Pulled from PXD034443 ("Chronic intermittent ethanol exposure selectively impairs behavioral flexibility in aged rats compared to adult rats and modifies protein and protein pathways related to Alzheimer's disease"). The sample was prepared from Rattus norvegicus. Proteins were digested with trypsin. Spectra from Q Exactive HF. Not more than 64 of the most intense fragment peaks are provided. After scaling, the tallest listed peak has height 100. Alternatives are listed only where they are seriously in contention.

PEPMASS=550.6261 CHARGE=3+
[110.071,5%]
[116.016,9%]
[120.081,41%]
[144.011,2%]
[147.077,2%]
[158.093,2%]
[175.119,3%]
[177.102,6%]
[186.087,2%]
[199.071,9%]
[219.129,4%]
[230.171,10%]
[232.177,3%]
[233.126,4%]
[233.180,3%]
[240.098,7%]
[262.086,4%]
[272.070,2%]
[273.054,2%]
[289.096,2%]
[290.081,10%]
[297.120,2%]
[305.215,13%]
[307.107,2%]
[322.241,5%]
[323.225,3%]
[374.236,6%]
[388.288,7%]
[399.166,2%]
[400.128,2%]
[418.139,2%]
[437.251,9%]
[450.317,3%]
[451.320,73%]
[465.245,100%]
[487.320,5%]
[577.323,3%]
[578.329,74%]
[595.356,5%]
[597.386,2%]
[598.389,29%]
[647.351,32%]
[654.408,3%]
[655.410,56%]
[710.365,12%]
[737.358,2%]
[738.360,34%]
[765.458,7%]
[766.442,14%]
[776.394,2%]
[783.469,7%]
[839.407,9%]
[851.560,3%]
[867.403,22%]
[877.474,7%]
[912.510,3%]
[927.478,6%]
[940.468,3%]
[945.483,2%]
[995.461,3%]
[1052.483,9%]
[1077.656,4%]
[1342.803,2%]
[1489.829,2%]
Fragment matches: 451.32: y1 +K[TMTpro], 598.39: y2 +F, 655.41: y3 +G, 783.47: y4 +Q, 912.51: y5 +E, 465.25: b1 +[TMTpro]-C[Carbamidomethyl], 578.33: b2 +I, 738.36: b3 +C[Carbamidomethyl], 867.40: b4 +E, 995.46: b5 +Q, 1052.48: b6 +G, 765.46: y4-H2O, 766.44: y4-NH3, 437.25: a1, 710.37: a3, 839.41: a4, 158.09: internal-QG-CO, 186.09: internal-QG, 262.09: internal-C[Carbamidomethyl]E-CO, 272.07: internal-C[Carbamidomethyl]E-H2O, 290.08: internal-C[Carbamidomethyl]E, 400.13: internal-C[Carbamidomethyl]EQ-H2O, 418.14: internal-C[Carbamidomethyl]EQ, 120.08: imm(F), 305.22: whole tag
Peptide call: [TMTpro]-C[Carbamidomethyl]IC[Carbamidomethyl]EQGFK[TMTpro]
Estimated probability: 0.99
Formula: C59[13C]14H118N14[15N]4O20S2
Calculated mass: 1648.8562 Da
Explained intensity: 75%
Bond coverage: 7 of 7
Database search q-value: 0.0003
Organism: Rattus norvegicus
Neutral mass: 1648.856 Da